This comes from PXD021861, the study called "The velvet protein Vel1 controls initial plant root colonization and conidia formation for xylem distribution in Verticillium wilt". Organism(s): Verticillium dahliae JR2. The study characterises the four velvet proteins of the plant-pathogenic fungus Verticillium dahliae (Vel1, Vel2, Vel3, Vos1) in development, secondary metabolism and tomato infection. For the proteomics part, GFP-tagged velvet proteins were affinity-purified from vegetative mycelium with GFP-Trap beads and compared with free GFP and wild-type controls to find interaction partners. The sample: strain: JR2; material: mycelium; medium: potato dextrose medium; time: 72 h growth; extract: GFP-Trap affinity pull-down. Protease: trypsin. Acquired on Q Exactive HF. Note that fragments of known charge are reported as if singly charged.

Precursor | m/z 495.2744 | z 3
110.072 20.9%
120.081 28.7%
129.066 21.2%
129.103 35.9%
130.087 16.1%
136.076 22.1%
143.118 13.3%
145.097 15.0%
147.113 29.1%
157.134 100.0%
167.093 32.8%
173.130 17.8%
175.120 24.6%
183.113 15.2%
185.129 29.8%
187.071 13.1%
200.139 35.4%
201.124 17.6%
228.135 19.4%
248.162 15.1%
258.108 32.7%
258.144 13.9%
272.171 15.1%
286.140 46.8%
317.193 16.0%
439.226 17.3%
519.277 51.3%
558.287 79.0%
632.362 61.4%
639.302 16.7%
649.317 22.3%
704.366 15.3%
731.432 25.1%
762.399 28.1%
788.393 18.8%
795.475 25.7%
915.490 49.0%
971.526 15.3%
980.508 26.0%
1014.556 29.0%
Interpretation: AIADVVTAK[Carbamidomethyl]PGAADK (40%)
Observed mass: 1482.801 Da
Fragment matches: 157.134: a2, 558.287: y6, 915.490: y9, 286.140: internal ADV, 129.103: y1-H2O, 167.093: y3++, 258.108: internal AAD, 185.129: b2, 147.113: y1, 1014.556: y10, 130.087: y1-NH3